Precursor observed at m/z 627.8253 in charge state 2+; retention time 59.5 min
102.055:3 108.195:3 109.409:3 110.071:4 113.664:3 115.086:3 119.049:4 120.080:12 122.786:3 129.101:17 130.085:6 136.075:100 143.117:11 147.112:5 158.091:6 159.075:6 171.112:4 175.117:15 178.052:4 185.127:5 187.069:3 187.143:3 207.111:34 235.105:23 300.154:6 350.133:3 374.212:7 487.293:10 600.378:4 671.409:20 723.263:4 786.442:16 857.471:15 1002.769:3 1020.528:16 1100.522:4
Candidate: YAYADALLAAGR, probability 99%
Modified residues: none
Calculated mass: 1253.6404 Da
Error: -3.5 ppm
Bond coverage: 8 of 11
Taxon: Streptomyces coelicolor
Residues whose order the peaks leave open: Y1-A2, A9-G11
Marked peaks: immonium Y (136.075), a2 (207.111), b2 (235.105), y7 (671.409), y8 (786.442), y10 (1020.528), y9 (857.471), y1 (175.117), y5 (487.293), y4 (374.212), int AD-CO (159.075), y1-NH3 (158.091), int DAL (300.154), int AL (185.127), y6 (600.378), int YAD (350.133), int AD (187.069)

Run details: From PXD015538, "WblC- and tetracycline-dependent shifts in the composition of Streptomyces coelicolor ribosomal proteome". The sample derives from Streptomyces coelicolor A3(2). Recorded for this sample: strain: A3(2); material: 70S ribosome fraction; genotype: wblC deletion mutant; treatment: tetracycline; dose: 0.25 µg/ml; time: 2 h. Cleaved with trypsin. Fragmentation: HCD; instrument: Q Exactive.